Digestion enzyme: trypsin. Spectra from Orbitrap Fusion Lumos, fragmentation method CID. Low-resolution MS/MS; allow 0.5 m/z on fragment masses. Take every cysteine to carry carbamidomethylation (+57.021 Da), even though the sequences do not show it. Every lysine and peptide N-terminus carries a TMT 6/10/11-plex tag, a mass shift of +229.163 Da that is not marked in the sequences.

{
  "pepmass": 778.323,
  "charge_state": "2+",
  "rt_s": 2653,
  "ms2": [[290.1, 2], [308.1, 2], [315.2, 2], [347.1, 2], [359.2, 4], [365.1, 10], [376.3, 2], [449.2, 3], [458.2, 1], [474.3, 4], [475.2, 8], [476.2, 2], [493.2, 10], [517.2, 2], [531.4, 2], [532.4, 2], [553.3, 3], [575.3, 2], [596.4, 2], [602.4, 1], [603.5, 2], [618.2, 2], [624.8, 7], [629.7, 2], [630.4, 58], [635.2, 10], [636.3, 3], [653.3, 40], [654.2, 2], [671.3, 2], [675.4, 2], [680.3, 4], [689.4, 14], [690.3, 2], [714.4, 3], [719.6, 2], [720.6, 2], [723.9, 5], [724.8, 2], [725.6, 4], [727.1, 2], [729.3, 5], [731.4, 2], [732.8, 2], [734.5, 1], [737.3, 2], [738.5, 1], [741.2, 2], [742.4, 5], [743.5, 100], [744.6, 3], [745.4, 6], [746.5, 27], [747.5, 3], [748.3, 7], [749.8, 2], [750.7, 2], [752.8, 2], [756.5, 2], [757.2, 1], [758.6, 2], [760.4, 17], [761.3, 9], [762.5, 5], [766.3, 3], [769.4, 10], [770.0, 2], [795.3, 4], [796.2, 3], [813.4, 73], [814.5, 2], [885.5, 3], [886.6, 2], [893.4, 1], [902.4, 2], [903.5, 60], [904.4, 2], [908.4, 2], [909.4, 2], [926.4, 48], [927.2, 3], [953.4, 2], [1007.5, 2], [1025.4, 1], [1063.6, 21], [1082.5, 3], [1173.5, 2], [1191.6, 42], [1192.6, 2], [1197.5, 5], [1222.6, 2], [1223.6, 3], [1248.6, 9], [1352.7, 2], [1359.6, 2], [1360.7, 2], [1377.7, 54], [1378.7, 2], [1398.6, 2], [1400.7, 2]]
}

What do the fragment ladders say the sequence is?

At charge 2+, a precursor m/z of 778.323 gives a neutral mass of 1554.631 Da.

y series, read from the C-terminus, beginning at water plus a proton (19.018):
y2 308.1: +289.1 = tentatively C(+57.02) + E, order unknown
y3 365.1: +57.0 = G
y4 493.2: +128.1 = Q
y5 653.3: +160.1 = C(+57.02)
y6 813.4: +160.1 = C(+57.02)
y7 926.4: +113.0 = L/I
y 1082.5: +156.1 = tentatively R, or G + V, order unknown
y 1197.5: +115.0 = D
From: last y ion; to: whole peptide (MH+); difference: 358.1 = E with the terminal +229.16

b series read N-terminus first; origin at a proton (1.007):
b1 359.2: +358.2 = E with the terminal +229.16
b2 474.3: +115.1 = D
b3 531.4: +57.1 = G
b4 630.4: +99.0 = V
b5 743.5: +113.1 = L/I
b6 903.5: +160.0 = C(+57.02)
b7 1063.6: +160.1 = C(+57.02)
b8 1191.6: +128.0 = Q
b9 1248.6: +57.0 = G
b10 1377.7: +129.1 = E
From the last b ion up to MH+ less water: 159.9 = C(+57.02)

Match = EDGVLCCQGEC, mass (calc.) = 1554.632 Da. Telling L from I takes more than these masses.

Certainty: confident
Peaks accounted for: y2-H2O at 290.1; y2 at 308.1; b1 at 359.2; y3 at 365.1; b2 at 474.3; y4-H2O at 475.2; y4-H2O+i at 476.2; y4 at 493.2; b3 at 531.4; b4 at 630.4; y5-H2O at 635.2; y5 at 653.3; y5+i at 654.2; b5-H2O at 725.6; b5 at 743.5; b5+i at 744.6; prec-H2O²⁺ at 769.4; y6-H2O at 795.3; y6 at 813.4; y6+i at 814.5; b6-H2O at 885.5; b6-H2O+i at 886.6; b6 at 903.5; b6+i at 904.4; y7 at 926.4; y7+i at 927.2; b7 at 1063.6; y9 at 1082.5; b8-H2O at 1173.5; b8 at 1191.6; b8+i at 1192.6; y10 at 1197.5; b9 at 1248.6; b10-H2O at 1359.6; b10 at 1377.7; b10+i at 1378.7